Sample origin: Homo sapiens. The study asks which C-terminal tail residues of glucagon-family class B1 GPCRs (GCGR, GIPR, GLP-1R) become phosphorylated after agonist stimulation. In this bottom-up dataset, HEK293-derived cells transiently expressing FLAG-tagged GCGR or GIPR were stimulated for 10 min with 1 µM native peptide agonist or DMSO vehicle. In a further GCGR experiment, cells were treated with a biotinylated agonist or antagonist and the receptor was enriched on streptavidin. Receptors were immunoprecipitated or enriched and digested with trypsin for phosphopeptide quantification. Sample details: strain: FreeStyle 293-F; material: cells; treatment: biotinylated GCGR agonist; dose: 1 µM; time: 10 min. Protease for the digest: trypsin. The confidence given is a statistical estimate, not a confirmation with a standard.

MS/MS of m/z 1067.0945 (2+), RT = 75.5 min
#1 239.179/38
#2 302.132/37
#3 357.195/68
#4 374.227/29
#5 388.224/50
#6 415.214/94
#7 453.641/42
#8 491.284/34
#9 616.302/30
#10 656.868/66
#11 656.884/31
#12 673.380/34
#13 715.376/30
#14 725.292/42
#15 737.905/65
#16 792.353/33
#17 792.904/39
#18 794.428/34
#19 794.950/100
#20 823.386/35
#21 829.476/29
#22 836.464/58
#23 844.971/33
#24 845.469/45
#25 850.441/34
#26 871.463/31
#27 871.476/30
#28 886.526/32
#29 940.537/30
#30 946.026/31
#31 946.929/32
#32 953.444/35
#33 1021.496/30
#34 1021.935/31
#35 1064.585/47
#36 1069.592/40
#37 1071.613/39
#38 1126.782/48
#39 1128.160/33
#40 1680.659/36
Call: VGAGAPVYLAAVLEYLTAEIL (60%)
Measured neutral mass: 2132.174 Da
Matched peaks:
374.227  y3
715.376  b8
1064.585  y9
1069.592  b12